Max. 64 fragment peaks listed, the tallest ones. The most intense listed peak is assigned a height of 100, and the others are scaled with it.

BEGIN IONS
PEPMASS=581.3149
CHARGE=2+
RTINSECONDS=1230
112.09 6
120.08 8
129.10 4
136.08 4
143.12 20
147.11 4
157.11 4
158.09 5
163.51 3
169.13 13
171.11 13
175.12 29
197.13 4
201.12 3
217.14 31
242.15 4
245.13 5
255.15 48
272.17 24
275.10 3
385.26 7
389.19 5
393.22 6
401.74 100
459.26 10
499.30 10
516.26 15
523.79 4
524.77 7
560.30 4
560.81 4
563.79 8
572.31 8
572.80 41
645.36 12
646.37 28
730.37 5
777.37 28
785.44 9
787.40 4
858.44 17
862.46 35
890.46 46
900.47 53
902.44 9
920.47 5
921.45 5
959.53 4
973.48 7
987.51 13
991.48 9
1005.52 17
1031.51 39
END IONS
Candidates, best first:
  IMDRFNLPR | very high
Modified residues: none
Formula: C51H84N16O13S
Calculated mass: 1160.6124 Da
Error: +2.4 ppm
Bond coverage: 8 of 8
From protein: ATP-dependent RNA helicase DHX15 (DHX15, O43143)
Taxon: Homo sapiens
Order not shown by the fragments: none
Assigned peaks:
112.09	Imm-R-NH3
120.08	Imm-F
157.11	y1-H2O
158.09	y1-NH3
175.12	y1
217.14	a2
245.13	b2
255.15	y2-NH3
272.17	y2
385.26	y3
389.19	b6^2
393.22	y6-NH3^2
401.74	y6^2
459.26	y7^2
499.30	y4
516.26	b4
524.77	y8^2
572.31	p-H2O^2
572.80	p-NH3^2
646.37	y5
777.37	b6
785.44	y6-NH3
862.46	a7
890.46	b7
900.47	y7-NH3
987.51	b8
1031.51	y8-NH3

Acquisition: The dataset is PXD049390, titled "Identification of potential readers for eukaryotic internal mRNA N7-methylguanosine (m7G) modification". Source organism: Homo sapiens. Conditions of this sample: strain: HepG2; material: cell lysate; extract: biotinylated RNA probe streptavidin pull-down; fraction: gel band 03. Digested with trypsin. The experiment used Orbitrap Fusion Lumos as its mass spectrometer.